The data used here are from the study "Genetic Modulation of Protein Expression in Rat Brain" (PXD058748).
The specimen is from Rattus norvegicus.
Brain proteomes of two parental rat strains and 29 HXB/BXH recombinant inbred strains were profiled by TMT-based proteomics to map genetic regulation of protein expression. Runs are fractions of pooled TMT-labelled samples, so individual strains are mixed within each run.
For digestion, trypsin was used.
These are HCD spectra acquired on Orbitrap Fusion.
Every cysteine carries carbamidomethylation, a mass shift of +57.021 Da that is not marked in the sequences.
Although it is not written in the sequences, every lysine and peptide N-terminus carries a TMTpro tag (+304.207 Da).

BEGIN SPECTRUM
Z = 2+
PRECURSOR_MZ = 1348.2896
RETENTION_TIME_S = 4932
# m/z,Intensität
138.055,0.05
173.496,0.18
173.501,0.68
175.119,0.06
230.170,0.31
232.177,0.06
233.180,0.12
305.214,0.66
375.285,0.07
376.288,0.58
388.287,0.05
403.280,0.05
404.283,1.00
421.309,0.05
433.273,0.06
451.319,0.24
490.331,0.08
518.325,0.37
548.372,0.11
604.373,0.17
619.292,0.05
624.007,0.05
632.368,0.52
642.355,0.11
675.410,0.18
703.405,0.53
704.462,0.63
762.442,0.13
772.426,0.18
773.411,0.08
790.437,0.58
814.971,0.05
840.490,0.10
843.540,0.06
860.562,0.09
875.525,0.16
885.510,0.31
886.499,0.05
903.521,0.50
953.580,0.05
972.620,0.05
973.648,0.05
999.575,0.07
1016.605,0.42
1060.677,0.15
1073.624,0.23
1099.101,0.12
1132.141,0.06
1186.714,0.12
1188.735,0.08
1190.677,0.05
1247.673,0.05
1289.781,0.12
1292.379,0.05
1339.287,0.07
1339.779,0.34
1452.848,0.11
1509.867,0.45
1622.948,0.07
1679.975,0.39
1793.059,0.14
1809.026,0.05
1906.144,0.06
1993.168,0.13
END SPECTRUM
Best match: VNNASLIGLGYTQSLRPGVK (almost certain)
Intensity explained: 80%
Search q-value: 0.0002
Measured neutral mass: 2694.565 Da
Fragment matches: 451.319 = y1 | 704.462 = y4 | 860.562 = y5 | 973.648 = y6 | 1060.677 = y7 | 1188.735 = y8 | 1289.781 = y9 | 1452.848 = y10 | 1509.867 = y11 | 1622.948 = y12 | 1679.975 = y13 | 840.490 = y13++ | 1793.059 = y14 | 1906.144 = y15 | 953.580 = y15++ | 1993.168 = y16 | 404.283 = b1 | 518.325 = b2 | 632.368 = b3 | 703.405 = b4 | 790.437 = b5 | 903.521 = b6 | 1016.605 = b7 | 1073.624 = b8 | 1186.714 = b9 | 843.540 = y5-NH3 | 772.426 = b5-H2O | 773.411 = b5-NH3 | 885.510 = b6-H2O | 886.499 = b6-NH3 | 999.575 = b7-NH3 | 376.288 = a1 | 490.331 = a2 | 604.373 = a3 | 675.410 = a4 | 762.442 = a5 | 875.525 = a6 | 1339.287 = parent-H2O++ | 1339.779 = parent-NH3++ | 305.214 = cleaved tag